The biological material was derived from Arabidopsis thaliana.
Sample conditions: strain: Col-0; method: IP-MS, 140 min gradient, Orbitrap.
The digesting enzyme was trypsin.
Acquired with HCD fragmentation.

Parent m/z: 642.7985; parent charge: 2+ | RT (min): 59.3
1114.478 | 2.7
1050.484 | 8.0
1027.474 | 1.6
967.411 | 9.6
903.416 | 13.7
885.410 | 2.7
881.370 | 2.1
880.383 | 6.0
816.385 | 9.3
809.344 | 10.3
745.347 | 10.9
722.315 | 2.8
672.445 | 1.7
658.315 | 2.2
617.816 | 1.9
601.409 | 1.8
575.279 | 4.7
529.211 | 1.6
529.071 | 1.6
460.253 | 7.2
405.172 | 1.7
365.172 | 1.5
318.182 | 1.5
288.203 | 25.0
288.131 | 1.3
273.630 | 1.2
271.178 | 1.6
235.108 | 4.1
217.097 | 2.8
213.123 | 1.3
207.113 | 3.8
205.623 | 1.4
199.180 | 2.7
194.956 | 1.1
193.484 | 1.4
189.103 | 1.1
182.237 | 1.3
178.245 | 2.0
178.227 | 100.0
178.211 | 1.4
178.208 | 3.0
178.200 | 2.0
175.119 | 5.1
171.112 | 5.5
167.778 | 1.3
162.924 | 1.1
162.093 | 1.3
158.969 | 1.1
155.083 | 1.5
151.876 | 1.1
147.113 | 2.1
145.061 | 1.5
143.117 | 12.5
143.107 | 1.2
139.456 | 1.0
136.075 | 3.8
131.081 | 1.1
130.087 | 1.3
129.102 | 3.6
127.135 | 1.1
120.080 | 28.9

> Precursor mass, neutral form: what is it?
M = (m/z − 1.00728) × 2 = 1283.582 Da.

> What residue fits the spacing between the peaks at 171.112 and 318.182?
Spacing 147.070 -> phenylalanine (F), residue mass 147.068.

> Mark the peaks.
120.080 imm(F) | 143.117 a2 | 171.112 b2 | 175.119 y1 | 271.178 y2-NH3 | 288.203 y2 | 318.182 b3 | 405.172 y7 2+ | 460.253 y4 | 575.279 y5 | 658.315 y6-CH4SO | 722.315 y6 | 745.347 y7-CH4SO | 809.344 y7 | 816.385 y8-CH4SO | 880.383 y8 | 903.416 y9-CH4SO | 967.411 y9 | 1050.484 y10-CH4SO | 1114.478 y10

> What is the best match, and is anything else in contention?
GIFSASM(ox)DGDIR, firm

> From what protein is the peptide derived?
DDB1- and CUL4-associated factor 13 (AT9943_LOCUS16950, A0A7G2F4C7), residues 81 to 92; the same sequence is also encoded elsewhere (other genes: 4).

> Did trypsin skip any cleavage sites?
No site was missed.